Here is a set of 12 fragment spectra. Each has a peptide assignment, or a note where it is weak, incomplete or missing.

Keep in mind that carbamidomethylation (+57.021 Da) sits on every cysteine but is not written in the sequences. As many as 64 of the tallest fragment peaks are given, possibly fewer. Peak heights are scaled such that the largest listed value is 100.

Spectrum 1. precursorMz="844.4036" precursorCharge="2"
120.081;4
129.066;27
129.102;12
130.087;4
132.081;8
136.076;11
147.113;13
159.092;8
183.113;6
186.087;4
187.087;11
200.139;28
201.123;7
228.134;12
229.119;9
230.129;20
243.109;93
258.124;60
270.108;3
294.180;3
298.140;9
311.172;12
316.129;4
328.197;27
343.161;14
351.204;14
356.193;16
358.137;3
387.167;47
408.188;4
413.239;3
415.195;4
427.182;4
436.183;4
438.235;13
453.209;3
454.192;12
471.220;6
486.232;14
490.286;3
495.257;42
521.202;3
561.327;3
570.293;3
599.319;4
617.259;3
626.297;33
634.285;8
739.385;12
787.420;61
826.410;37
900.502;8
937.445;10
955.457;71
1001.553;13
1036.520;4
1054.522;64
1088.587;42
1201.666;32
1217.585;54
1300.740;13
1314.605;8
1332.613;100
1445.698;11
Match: GANIDYVESLMGSGFK (0.99)
Mass error: +0.2 ppm | Backbone bonds with an ion: 14 of 15 | Protein match: Fe-S cluster assembly protein sufA (sufA, A0A060HQK9) | Neutral mass: 1686.793 Da
Peaks accounted for:
F immonium 120.081
b2 129.066
y1-H2O 129.102
y1-NH3 130.087
Y immonium 136.076
y1 147.113
internal SL-H2O 183.113
internal AN 186.087
internal NI-CO 200.139
internal SL 201.123
internal NI 228.134
internal ID 229.119
b3 243.109
y2 294.180
a4 328.197
internal NID 343.161
y3 351.204
b4 356.193
y4 438.235
b5-H2O 453.209
b5-NH3 454.192
b5 471.220
y5 495.257
b6-NH3 617.259
y6 626.297
b6 634.285
y7 739.385
y8 826.410
y9-H2O 937.445
y9 955.457
y10-H2O 1036.520
y10 1054.522
y11 1217.585
y12-H2O 1314.605
y12 1332.613
y13 1445.698

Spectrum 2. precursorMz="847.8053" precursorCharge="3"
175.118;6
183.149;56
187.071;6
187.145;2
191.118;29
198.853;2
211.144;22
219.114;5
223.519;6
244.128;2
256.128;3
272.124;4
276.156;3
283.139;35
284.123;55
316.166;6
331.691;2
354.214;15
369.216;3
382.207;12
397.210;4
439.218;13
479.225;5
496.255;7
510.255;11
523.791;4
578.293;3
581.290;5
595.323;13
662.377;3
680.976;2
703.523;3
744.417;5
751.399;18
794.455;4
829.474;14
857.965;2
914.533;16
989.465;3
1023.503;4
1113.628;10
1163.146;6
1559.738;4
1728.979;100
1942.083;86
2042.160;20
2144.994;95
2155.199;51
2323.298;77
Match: AFPANVNVAAVLSLAGIGVDRTMVR (0.90)
Mass error: +1.7 ppm | Backbone bonds with an ion: 11 of 24 | Protein match: L-aspartate dehydrogenase (nadX, A0A060HLV1) | Neutral mass: 2540.394 Da
Peaks accounted for:
y1 175.118
a2 191.118
b2 219.114
internal GVD 272.124
internal PAN 283.139
b3 316.166
y5²⁺ 331.691
internal PANV 382.207
internal PANVN 496.255
y9²⁺ 523.791
internal PANVNV 595.323
y5 662.377
y14²⁺ 744.417
y16²⁺ 829.474
y18²⁺ 914.533
y22²⁺ 1113.628
y17 1728.979
y19 1942.083
y21 2155.199
y23 2323.298

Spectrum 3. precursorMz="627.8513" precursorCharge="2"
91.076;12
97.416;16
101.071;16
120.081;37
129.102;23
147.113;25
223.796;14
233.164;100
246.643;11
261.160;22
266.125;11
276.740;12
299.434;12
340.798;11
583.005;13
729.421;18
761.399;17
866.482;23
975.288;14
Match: FIQHLNANGIK (0.90)
Mass error: -0.0 ppm | Backbone bonds with an ion: 4 of 10 | Protein match: Uncharacterized protein (NVIE_002920, A0A060HGM0) | Neutral mass: 1253.688 Da
Peaks accounted for:
Q immonium 101.071
F immonium 120.081
y1-H2O 129.102
y1 147.113
a2 233.164
b2 261.160
internal QH 266.125
y7 729.421
y8 866.482

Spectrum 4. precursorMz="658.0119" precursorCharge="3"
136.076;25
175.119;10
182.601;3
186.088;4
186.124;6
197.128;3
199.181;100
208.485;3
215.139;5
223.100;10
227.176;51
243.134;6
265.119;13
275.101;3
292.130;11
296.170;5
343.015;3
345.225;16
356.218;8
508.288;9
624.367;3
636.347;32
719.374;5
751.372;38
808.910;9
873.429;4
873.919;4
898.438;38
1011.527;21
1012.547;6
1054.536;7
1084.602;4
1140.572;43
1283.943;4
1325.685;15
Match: LLEYQGKELFDQYGIR (0.99)
Mass error: +1.9 ppm | Backbone bonds with an ion: 11 of 15 | Protein match: Succinyl-CoA ligase (ADP-forming) beta subunit (sucC, A0A060HDX2) | Neutral mass: 1971.014 Da
Peaks accounted for:
Y immonium 136.076
y1 175.119
internal QG 186.088
internal GK 186.124
a2 199.181
internal LE-CO 215.139
b2 227.176
internal LE 243.134
internal YQ 292.130
y3 345.225
b3 356.218
y4 508.288
y5 636.347
y6 751.372
y13²⁺ 808.910
y14²⁺ 873.429
y7 898.438
y8 1011.527
y9 1140.572
y11 1325.685

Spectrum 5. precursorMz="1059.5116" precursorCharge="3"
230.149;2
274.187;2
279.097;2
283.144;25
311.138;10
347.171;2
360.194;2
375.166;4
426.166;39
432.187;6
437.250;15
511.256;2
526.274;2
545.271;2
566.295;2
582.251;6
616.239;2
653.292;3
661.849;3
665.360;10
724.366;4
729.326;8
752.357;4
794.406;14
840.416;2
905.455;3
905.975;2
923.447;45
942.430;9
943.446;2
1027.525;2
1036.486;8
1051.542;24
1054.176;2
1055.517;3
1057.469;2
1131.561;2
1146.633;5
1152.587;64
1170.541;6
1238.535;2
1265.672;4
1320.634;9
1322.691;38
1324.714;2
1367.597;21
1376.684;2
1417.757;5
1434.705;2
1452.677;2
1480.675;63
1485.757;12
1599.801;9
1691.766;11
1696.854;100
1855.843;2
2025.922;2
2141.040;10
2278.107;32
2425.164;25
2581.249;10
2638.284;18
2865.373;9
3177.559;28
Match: FYDLGGVFHSDELPNYGITKEEVEYVR (0.99)
Mass error: -0.3 ppm | Backbone bonds with an ion: 22 of 26 | Protein match: Glutamyl-tRNA(Gln) amidotransferase subunit E (gatE, A0A060HG15) | Neutral mass: 3175.513 Da
Peaks accounted for:
internal TK 230.149
y2 274.187
internal YD 279.097
a2 283.144
b2 311.138
internal PNY 375.166
b3 426.166
internal PNYG 432.187
y3 437.250
y8²⁺ 526.274
internal PNYGI 545.271
y4 566.295
b6 653.292
y11²⁺ 661.849
y5 665.360
a7 724.366
b7 752.357
y6 794.406
y14-NH3²⁺ 840.416
y7 923.447
b9 1036.486
y8 1051.542
y9 1152.587
y10 1265.672
y11 1322.691
b12 1367.597
a13 1452.677
b13 1480.675
y12 1485.757
y13 1599.801
b15 1691.766
y14 1696.854
y18 2141.040
y19 2278.107
y20 2425.164
y22 2581.249
y23 2638.284

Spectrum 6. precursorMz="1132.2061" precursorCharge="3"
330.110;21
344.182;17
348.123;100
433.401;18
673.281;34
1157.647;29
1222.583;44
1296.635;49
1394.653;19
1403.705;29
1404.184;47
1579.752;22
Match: MDTLETIFSMQKELAGMMDLSRYPATTEGK (0.60)
Neutral mass: 3393.596 Da
Peaks accounted for:
b3-H2O 330.110
internal TLE 344.182
b3 348.123
b6-H2O 673.281
y22²⁺ 1222.583
y25-NH3²⁺ 1394.653

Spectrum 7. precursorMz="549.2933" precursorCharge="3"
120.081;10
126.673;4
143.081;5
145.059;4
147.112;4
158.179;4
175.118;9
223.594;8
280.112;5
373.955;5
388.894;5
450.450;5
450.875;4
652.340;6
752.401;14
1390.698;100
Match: AAISTFEQERAPAVR (0.90)
Mass error: -0.2 ppm | Backbone bonds with an ion: 4 of 14 | Protein match: Uncharacterized protein (NVIE_010770, A0A060HF91) | Neutral mass: 1644.858 Da
Peaks accounted for:
F immonium 120.081
b2 143.081
y1 175.118
y11²⁺ 652.340
y13²⁺ 752.401
y12 1390.698

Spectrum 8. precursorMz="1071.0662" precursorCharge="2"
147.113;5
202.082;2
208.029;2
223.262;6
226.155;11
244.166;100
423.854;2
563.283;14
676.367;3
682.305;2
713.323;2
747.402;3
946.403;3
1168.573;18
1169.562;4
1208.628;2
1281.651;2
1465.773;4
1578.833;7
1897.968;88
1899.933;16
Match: RYTYENILDIIAIGFDPK (0.90)
Mass error: -1.2 ppm | Backbone bonds with an ion: 8 of 17 | Protein match: Tryptophan--tRNA ligase (trpS, A0A060HF15) | Neutral mass: 2140.118 Da
Peaks accounted for:
y1 147.113
y2-H2O 226.155
y2 244.166
y5 563.283
y6 676.367
b5 713.323
y7 747.402
b9 1168.573
b10 1281.651
b12 1465.773
b13 1578.833
b16 1897.968

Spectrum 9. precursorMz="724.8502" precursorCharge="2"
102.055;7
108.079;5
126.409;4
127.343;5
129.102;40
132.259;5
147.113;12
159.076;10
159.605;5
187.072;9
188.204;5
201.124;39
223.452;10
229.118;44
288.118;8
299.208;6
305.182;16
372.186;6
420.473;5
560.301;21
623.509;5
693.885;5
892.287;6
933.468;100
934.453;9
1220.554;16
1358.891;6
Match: VETGEPFEGLENK (0.90)
Mass error: +1.9 ppm | Backbone bonds with an ion: 4 of 12 | Protein match: Exosome complex component Rrp42 (ecx2, A0A060HBQ2) | Neutral mass: 1447.686 Da
Peaks accounted for:
E immonium 102.055
y1-H2O 129.102
y1 147.113
internal TG 159.076
internal GE 187.072
a2 201.124
b2 229.118
internal ETG 288.118
y3-H2O 372.186
y5 560.301
y8 933.468

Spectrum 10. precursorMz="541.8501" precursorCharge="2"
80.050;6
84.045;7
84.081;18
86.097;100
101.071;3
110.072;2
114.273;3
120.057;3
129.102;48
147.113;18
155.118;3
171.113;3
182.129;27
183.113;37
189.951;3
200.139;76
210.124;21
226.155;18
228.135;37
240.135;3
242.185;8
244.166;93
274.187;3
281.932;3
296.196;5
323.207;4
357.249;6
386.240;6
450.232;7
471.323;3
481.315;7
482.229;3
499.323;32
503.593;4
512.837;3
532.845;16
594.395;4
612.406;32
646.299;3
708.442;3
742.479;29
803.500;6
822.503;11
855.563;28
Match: QVIGSLKIPK (0.99)
Mass error: -0.3 ppm | Backbone bonds with an ion: 5 of 9 | Protein match: DNA-directed RNA polymerase subunit Rpo3 (rpoD, A0A060HFP5) | Neutral mass: 1081.686 Da
Peaks accounted for:
Q-NH3 immonium 84.045
K-NH3 immonium 84.081
L/I immonium 86.097
a1 101.071
y1-H2O 129.102
y1 147.113
internal IG 171.113
a2 200.139
b2-H2O 210.124
y2-H2O 226.155
b2 228.135
internal LK 242.185
y2 244.166
b3-H2O 323.207
y3 357.249
internal GSLK 386.240
prec-H2O²⁺ 532.845
b7-H2O 708.442
y7 742.479
b8-NH3 822.503
y8 855.563

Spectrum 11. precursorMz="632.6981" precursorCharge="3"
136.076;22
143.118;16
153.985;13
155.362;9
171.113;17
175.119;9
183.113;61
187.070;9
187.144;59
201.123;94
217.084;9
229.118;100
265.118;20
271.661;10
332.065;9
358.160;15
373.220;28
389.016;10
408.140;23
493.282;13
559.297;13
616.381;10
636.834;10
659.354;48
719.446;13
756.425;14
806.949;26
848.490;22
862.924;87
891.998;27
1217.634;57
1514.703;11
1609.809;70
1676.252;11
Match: IGLTIFRDQVHEALRK (0.90)
Mass error: -0.9 ppm | Backbone bonds with an ion: 5 of 15 | Protein match: Putative pyruvate dehydrogenase/ pyruvate oxidase (pox, A0A060HL06) | Neutral mass: 1895.072 Da
Peaks accounted for:
a2 143.118
b2 171.113
y5 616.381
y12²⁺ 756.425
y13²⁺ 806.949
y15²⁺ 891.998

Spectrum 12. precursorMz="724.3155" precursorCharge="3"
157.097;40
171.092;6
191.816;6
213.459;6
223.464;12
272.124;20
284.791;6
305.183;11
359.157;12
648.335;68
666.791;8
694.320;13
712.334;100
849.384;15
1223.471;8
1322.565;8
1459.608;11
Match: VGDSFDYHCQLHPYM[+15.9949]TGK (0.90)
Mass error: -0.1 ppm | Backbone bonds with an ion: 6 of 17 | Protein match: Putative blue (Type 1) copper domain protein (NVIE_027550, A0A060HVG4) | Neutral mass: 2169.925 Da
Peaks accounted for:
b2 157.097
b3 272.124
y3 305.183
b4 359.157
y6-CH4SO 648.335
y11²⁺ 694.320
y6 712.334
b12 1459.608

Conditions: The sample was obtained from Nitrososphaera viennensis EN76. The proteins were cleaved with trypsin. Which instrument? Q Exactive Plus. Multiply charged fragments may be listed at their singly charged m/z, since the data were charge-deconvoluted.